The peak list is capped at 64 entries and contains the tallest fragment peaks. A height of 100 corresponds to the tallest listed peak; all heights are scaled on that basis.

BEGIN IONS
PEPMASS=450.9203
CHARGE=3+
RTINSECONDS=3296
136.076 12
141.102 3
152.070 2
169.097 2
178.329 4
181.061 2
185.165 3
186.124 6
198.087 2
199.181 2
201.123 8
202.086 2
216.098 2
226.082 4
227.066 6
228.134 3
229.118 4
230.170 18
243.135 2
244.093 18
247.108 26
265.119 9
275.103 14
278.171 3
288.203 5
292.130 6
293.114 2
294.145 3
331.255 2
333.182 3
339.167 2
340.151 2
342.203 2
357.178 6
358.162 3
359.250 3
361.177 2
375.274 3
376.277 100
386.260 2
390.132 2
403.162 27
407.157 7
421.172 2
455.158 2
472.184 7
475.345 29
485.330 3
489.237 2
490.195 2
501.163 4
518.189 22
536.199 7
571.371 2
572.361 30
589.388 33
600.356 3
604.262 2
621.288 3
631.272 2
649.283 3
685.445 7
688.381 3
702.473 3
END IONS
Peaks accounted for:
  136.076 immonium Y
  201.123 internal DL-28
  216.098 internal QD-28
  228.134 internal LN
  229.118 internal DL
  230.170 tag ion
  244.093 internal QD
  265.119 a2
  275.103 b2-18
  292.130 internal YQ
  293.114 b2
  342.203 internal DLL
  357.178 internal QDL
  359.250 y1-17
  376.277 y1
  403.162 b3-18
  407.157 internal YQD
  421.172 b3
  475.345 y2
  518.189 b4-18
  536.199 b4
  572.361 y3-17
  589.388 y3
  621.288 a5
  631.272 b5-18
  649.283 b5
  685.445 y4-17
  702.473 y4
Interpretation: EYQDLLNVK[+229.1629] [0.99]
Elemental formula: C58[13C]4H100N13[15N]O19
Theoretical neutral mass: 1349.7394 Da
Precursor error: -0.2 ppm
Bonds covered: 7 of 8
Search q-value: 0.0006
Order taken from the database: E1-Y2

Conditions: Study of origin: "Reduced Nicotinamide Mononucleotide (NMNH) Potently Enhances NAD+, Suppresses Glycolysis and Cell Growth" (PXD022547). The sample was taken from Homo sapiens. Experimental condition: material: cultured cells. The digesting enzyme was trypsin. Fragmentation was carried out by HCD, with Orbitrap Fusion Lumos as the instrument.